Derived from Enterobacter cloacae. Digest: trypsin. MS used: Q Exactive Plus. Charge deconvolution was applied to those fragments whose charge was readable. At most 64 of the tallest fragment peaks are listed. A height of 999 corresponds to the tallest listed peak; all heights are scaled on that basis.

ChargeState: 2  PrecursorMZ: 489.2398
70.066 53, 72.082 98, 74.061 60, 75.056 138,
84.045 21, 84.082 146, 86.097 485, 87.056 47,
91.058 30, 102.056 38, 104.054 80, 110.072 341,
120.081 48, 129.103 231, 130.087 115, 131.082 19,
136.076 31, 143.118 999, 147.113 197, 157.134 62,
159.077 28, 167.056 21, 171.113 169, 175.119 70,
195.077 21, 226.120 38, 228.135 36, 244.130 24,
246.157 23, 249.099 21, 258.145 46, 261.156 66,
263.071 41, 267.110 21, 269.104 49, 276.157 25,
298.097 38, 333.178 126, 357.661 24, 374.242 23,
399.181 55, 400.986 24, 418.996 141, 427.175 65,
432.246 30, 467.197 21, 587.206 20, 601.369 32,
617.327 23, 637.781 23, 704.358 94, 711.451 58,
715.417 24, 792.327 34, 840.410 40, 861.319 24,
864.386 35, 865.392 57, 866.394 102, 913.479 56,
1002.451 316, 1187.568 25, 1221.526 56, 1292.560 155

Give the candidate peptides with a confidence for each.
{"M[Oxidation]DNLNLNK": "99%"}

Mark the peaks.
{"Imm-K-17": 84.082, "Imm-L/I": 86.097, "Imm-N": 87.056, "Imm-M": 104.054, "y1-18": 129.103, "y1-17": 130.087, "y1": 147.113, "y2-17": 244.130, "y2": 261.156, "b2": 263.071, "y3": 374.242, "y5": 601.369, "y6": 715.417}

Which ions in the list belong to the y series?
y1, y2, y3, y5 and y6.